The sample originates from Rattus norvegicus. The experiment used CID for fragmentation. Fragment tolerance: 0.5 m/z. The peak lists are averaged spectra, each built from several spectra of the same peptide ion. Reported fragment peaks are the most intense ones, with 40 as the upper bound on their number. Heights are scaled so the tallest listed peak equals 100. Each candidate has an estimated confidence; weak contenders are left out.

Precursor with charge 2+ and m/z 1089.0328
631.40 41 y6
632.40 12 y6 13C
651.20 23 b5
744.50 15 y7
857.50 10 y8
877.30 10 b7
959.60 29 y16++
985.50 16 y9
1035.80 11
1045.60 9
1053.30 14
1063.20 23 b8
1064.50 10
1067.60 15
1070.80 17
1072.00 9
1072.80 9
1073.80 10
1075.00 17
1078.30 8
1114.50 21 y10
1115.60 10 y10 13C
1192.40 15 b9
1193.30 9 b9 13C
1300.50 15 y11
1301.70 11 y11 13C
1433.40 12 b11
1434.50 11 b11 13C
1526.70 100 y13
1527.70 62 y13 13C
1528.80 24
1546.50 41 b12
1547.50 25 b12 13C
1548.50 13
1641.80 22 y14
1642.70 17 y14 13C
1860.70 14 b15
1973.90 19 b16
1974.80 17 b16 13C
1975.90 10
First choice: VC(+57.02)FEDPEWEQLISQVLGK
Match confidence: confident, 99%
Alternative assignments: none in contention
Modifications: carbamidomethylation on C2; Theoretical neutral mass: 2176.0511 Da; Share of listed intensity explained: 77%; Bond coverage: 11 of 17; From protein: Myb-binding protein 1A (Mybbp1a, O35821); Location: 1044-1061